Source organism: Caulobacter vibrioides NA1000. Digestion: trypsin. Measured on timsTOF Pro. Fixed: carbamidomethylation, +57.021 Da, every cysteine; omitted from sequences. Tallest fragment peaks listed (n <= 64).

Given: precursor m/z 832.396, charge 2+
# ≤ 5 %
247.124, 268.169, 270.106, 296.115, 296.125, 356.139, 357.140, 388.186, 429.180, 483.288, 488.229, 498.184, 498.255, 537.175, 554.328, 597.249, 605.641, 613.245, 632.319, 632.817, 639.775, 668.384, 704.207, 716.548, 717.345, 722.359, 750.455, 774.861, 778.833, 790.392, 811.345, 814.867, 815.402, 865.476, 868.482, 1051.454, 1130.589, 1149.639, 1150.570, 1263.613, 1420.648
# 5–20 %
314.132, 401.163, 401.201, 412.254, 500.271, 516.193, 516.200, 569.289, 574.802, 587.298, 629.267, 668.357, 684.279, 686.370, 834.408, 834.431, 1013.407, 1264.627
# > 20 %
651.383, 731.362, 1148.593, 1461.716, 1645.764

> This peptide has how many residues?
Peptide length = 17 residues.

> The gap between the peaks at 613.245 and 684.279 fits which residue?
The interval measures 71.034 and matches alanine (A), residue mass 71.037.

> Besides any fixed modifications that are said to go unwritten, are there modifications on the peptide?
Modifications to report: none.

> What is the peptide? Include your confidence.
#1 SDPTDPADDVPAAPAPK (confidence 99%)

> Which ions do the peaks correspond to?
296.125 (internal DPT-H2O) | 314.132 (internal DPT) | 401.163 (b4) | 412.254 (y4) | 483.288 (y5) | 498.184 (b5-H2O) | 516.193 (b5) | 554.328 (y6) | 574.802 (y12^2) | 597.249 (internal PTDPAD) | 613.245 (b6) | 632.319 (y13^2) | 651.383 (y7) | 684.279 (b7) | 722.359 (y15-H2O^2) | 731.362 (y15^2) | 750.455 (y8) | 865.476 (y9) | 1013.407 (b10) | 1130.589 (y12-H2O) | 1148.593 (y12) | 1263.613 (y13) | 1461.716 (y15)